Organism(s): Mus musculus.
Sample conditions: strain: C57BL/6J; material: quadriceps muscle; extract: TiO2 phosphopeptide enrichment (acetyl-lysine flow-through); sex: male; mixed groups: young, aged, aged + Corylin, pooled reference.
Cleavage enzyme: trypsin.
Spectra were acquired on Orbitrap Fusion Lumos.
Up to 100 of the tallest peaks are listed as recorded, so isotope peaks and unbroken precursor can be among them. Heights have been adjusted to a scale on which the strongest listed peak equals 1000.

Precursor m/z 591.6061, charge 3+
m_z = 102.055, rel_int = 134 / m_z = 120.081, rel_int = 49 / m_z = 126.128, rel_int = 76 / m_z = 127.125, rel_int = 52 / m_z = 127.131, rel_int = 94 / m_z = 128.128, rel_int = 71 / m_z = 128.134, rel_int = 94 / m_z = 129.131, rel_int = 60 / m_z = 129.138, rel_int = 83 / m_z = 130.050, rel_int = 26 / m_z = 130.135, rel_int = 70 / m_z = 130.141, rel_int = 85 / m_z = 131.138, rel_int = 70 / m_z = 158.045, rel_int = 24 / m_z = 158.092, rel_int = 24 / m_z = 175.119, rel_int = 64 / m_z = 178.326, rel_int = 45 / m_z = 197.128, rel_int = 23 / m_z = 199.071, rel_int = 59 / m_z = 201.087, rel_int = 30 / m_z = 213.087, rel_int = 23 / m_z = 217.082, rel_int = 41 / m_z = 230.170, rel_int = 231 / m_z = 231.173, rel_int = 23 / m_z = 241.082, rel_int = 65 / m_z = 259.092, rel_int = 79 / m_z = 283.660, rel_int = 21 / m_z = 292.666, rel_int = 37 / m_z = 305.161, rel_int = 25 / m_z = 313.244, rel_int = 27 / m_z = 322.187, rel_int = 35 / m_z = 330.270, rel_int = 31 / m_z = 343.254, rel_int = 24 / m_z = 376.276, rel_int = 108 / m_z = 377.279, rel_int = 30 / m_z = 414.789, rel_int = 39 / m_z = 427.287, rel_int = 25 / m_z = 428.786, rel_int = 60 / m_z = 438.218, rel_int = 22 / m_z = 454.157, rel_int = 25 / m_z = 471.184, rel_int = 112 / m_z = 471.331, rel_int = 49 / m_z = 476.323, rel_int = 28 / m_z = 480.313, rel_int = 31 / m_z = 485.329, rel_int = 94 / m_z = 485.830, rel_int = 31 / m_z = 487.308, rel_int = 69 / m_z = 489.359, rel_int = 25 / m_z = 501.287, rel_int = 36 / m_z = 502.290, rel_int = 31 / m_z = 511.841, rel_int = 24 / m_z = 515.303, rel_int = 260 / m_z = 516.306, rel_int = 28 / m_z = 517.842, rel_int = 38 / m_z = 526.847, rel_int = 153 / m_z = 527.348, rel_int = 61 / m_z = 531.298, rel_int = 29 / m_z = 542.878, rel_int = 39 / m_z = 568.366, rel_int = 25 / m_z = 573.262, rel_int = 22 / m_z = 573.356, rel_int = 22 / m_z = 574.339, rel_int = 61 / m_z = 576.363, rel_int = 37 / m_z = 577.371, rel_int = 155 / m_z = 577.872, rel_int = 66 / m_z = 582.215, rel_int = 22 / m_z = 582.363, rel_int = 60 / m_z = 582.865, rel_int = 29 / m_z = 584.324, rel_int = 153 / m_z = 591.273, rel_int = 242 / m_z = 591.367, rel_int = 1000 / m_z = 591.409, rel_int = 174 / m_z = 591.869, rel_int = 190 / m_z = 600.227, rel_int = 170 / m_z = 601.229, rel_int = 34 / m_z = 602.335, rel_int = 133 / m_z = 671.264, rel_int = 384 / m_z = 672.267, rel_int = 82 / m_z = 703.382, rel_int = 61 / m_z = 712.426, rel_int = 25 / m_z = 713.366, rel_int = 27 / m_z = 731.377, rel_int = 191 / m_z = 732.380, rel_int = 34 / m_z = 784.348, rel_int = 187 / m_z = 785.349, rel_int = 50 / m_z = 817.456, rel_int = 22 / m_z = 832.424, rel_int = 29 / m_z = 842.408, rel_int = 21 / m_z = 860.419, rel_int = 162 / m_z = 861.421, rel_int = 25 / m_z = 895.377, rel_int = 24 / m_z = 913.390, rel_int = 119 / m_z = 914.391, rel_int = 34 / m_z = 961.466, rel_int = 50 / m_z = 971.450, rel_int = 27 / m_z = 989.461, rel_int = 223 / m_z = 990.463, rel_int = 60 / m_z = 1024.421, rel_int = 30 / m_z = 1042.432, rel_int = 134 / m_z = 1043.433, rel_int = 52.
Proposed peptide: (+229.16)-GK(+100.02)SEEELAEC(+45.99)FR
Confidence in the match: good
Also possible: none found
Modified residues: a TMT 6/10/11-plex tag on the N-terminus, succinylation on K2 and methylthio (MMTS) blocking on C10 | Calculated monoisotopic mass: 1771.7960 Da | Matched intensity: 59% | Protein match: Troponin C, skeletal muscle (Tnnc2, P20801) | Position in protein: 90-101 | Species: Mus musculus | Neutral mass: 1771.796 Da | Order not shown by the fragments: G1-K2
Identified fragments: imm. E (102.055), imm. F (120.081), reporter (126.128), reporter (127.125), reporter (127.131), reporter (128.128), reporter (128.134), reporter (129.131), reporter (129.138), reporter (130.135), reporter (130.141), reporter (131.138), y1-17 (158.092), y1 (175.119), internal-SE-18 (199.071), internal-AE (201.087), internal-SE (217.082), tag ion (230.170), tag ion+i (231.173), internal-EE-18 (241.082), internal-EE (259.092), b3-18^2 (292.666), y2-17 (305.161), y2 (322.187), y3-17 (454.157), y3 (471.184), a2 (487.308), b2 (515.303), b2+i (516.306), a3 (574.339), y4-18 (582.215), b3-18 (584.324), y4 (600.227), y4+i (601.229), b3 (602.335), y5 (671.264), y5+i (672.267), a4 (703.382), b4-18 (713.366), b4 (731.377), b4+i (732.380), y6 (784.348), y6+i (785.349), a5 (832.424), b5-18 (842.408), b5 (860.419), b5+i (861.421), y7-18 (895.377), y7 (913.390), y7+i (914.391), a6 (961.466), b6-18 (971.450), b6 (989.461), b6+i (990.463), y8-18 (1024.421), y8 (1042.432), y8+i (1043.433)